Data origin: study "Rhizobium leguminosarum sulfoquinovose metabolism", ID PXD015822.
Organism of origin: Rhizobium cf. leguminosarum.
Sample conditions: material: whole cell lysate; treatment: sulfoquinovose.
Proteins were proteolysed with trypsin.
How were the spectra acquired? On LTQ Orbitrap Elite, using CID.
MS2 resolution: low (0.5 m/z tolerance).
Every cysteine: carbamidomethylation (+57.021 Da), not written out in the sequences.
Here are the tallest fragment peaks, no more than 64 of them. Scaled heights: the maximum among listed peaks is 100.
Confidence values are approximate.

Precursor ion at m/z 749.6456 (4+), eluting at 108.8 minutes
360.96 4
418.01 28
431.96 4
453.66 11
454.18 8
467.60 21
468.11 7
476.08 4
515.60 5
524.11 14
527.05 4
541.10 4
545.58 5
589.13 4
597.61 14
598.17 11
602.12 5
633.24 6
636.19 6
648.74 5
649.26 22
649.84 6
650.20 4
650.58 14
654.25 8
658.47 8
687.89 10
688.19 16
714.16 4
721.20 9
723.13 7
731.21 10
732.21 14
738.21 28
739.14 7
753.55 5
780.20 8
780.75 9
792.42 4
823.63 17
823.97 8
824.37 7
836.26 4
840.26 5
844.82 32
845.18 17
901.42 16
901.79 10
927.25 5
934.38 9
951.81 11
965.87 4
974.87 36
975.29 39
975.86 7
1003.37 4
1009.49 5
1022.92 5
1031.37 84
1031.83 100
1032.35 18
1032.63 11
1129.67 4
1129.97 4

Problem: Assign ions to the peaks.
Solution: 780.75 = y13^2+; 844.82 = y14^2+ +E; 901.42 = y15^2+ +L; 975.29 = y16^2+ +F; 650.58 = y16^3+; 1031.83 = y17^2+ +I; 688.19 = y17^3+; 1129.67 = y19^2+ +PV; 823.97 = y21^3+ +PN; 738.21 = b7; 934.38 = b9 +PV; 598.17 = b11^2+ +IF; 721.20 = y18^3+ or b7-NH3; 739.14 = b7 iso1

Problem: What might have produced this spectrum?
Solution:
1. AAIRDPNPVIFLENEILYGQHFDVPK [0.99]

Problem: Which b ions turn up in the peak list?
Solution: b7, b9 and b11.

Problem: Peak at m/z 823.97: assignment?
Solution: The peak at m/z 823.97 is assigned to y21^3+, which represents the last 21 residues (PNPVIFLENEILYGQHFDVPK), charge 3+.